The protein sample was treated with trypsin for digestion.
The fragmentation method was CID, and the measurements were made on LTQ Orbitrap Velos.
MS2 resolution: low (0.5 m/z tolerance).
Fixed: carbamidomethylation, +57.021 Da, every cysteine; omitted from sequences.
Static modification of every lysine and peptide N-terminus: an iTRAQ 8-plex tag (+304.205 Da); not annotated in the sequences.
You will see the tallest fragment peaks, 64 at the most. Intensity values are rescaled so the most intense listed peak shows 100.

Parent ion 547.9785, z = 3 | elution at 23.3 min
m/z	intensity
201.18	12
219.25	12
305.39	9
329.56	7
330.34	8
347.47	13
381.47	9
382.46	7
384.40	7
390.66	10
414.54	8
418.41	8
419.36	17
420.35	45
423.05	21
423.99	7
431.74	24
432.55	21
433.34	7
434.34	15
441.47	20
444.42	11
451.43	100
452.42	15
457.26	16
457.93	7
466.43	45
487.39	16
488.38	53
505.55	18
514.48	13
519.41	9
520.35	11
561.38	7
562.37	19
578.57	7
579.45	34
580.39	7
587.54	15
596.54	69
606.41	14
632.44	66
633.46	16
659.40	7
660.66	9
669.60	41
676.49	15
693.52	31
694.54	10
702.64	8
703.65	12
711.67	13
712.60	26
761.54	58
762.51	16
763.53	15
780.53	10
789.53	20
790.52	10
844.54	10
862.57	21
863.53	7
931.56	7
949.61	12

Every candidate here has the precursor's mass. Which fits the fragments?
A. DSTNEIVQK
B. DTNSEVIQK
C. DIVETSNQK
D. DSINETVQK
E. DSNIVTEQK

C: DIVETSNQK. How many b and y ions does each candidate match? 3 for A, 4 for B, 13 for C, 5 for D and 3 for E.

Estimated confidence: 99%
Ion assignments: 347.47: y3^2+; 381.47: b4^2+; 420.35: b1; 423.05: b5-H2O^2+; 431.74: b5^2+; 434.34: y1-NH3; 441.47: y5^2+; 451.43: y1; 452.42: y1 13C; 466.43: b6-H2O^2+; 561.38: y2-H2O; 579.45: y2; 580.39: y2 13C; 587.54: b8-H2O^2+; 596.54: b8^2+; 632.44: b3; 633.46: b3 13C; 676.49: y3-NH3; 693.52: y3; 694.54: y3 13C; 761.54: b4; 762.51: b4 13C; 780.53: y4; 844.54: b5-H2O; 862.57: b5; 931.56: b6-H2O; 949.61: b6